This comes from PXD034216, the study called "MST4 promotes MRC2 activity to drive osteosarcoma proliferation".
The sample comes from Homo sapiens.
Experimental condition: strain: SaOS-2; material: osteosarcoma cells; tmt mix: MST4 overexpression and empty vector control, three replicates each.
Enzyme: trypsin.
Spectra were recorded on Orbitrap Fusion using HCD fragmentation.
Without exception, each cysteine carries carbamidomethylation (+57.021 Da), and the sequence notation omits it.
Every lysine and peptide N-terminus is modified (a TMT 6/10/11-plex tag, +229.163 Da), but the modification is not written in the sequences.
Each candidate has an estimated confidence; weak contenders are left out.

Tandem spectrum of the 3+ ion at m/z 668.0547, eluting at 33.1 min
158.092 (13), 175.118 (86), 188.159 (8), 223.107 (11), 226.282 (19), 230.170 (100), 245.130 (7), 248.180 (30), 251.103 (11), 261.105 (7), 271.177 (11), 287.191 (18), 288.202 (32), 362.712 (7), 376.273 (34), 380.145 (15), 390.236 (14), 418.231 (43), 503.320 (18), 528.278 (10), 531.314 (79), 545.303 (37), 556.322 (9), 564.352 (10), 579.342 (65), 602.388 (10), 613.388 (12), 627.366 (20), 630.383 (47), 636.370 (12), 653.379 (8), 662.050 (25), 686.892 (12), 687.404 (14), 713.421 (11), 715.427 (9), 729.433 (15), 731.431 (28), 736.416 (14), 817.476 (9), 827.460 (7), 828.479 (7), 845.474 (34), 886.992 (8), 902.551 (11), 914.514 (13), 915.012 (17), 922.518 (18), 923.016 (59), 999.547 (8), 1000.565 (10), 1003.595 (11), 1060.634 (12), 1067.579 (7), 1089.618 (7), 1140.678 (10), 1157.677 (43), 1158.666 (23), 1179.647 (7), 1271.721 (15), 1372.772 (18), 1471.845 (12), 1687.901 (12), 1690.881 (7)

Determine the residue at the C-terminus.
R, arginine.

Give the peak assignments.
y1-NH3	158.09
y1	175.12
cleaved tag	230.17
int MI	245.13
b1	287.19
a2	390.24
b2	418.23
a3	503.32
y5-NH3	528.28
b3	531.31
y5	545.30
y9(2+)	579.34
a4	602.39
int PGTK	613.39
y10-H2O(2+)	627.37
b4	630.38
y10(2+)	636.37
precursor-H2O(3+)	662.05
y11(2+)	686.89
b5-H2O	713.42
b10(2+)	729.43
b5	731.43
y12(2+)	736.42
a6	817.48
b6-H2O	827.46
b6	845.47
y6	902.55
b14(2+)	914.51
b14(2+)+i	915.01
b8	999.55
y7	1003.60
y8	1060.63
y9	1157.68
y10	1271.72
y11	1372.77
y12	1471.85

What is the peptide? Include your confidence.
GMIVTNPGTKPSSVR
Certainty: secure, 99%

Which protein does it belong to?
Ribonuclease 3 (DROSHA, Q9NRR4), residues 739 to 753.

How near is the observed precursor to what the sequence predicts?
Using the theoretical m/z of 668.0555, one obtains an error of -1.2 ppm.

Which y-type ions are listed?
y1, y5, y6, y7, y8, y9, y10, y11 and y12.